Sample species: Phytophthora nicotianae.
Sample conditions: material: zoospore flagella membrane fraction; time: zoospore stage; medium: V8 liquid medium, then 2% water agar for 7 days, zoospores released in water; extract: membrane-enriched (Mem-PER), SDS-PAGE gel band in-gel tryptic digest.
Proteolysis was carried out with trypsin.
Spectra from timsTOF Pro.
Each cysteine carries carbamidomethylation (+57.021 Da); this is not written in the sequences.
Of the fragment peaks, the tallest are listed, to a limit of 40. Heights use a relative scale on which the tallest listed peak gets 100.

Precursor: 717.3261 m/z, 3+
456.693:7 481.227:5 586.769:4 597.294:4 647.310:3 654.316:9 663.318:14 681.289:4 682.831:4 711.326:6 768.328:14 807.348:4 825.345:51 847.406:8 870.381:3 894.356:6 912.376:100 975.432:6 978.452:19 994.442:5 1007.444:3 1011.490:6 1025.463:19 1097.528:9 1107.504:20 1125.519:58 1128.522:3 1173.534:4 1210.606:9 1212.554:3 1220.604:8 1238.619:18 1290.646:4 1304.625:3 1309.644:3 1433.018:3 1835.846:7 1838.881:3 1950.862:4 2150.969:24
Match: SINPHNPSMFISGSCDSTAK
Probability: 0.90
Precursor error: -0.2 ppm | Explained intensity: 74% | Cleavages seen: 9 of 19 | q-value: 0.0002 | Neutral mass: 2148.956 Da | Peptide ends: one end was not made by the enzyme | Residues the ladder does not order: S1-I2, N3-N6, P7-S8, C15-K20
Fragment matches: 912.376 -> y9, 1125.519 -> b10, 825.345 -> y8, 1107.504 -> b10-H2O, 978.452 -> b9, 1025.463 -> y10, 663.318 -> b6, 768.328 -> y7, 654.316 -> b12-H2O 2+, 1097.528 -> a10, 847.406 -> b8, 1220.604 -> b11-H2O, 456.693 -> y9 2+, 975.432 -> y18 2+, 711.326 -> precursor-H2O 3+, 682.831 -> b13-H2O 2+, 586.769 -> y11 2+, 681.289 -> y6, 1007.444 -> y10-H2O